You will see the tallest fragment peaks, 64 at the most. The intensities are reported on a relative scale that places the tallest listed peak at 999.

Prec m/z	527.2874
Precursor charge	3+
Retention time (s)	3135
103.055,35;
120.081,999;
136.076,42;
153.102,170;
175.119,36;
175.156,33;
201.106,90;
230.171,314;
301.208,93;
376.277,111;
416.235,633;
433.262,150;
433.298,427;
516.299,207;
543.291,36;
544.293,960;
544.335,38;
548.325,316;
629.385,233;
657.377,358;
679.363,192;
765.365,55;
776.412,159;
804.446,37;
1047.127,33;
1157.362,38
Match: (tmt)-ADQLFPMDGK(tmt)
Estimated probability: 99%
Close rivals: none
Modifications: a TMT 6/10/11-plex tag on the N-terminus and a TMT 6/10/11-plex tag on K10
Monoisotopic mass: 1578.8482 Da
Backbone bonds with an ion: 9 of 9
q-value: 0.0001
Species: Danio rerio
Fragment ions:
ion	m/z
y_1	376.277
y_2	433.298
y_3	548.325
y_4	679.363
y_5	776.412
b_1	301.208
b_2	416.235
b_3	544.293
b_4	657.377
b_5	804.446
a_3	516.299
a_4	629.385
imm(F)	120.081
whole tag	230.171

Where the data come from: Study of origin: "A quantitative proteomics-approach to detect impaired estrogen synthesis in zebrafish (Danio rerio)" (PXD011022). This one is from Danio rerio. Tissue homogenized in urea/thiourea/CHAPS/TEAB; TCEP reduction, iodoacetamide alkylation, overnight trypsin digestion; TMT-6plex labelling and pooling; nanoLC gradient 5–95% acetonitrile, data-dependent acquisition on Q Exactive. Conditions of this sample: material: liver; time: 21 days exposure. Protease used: trypsin. Acquisition was done on Q Exactive.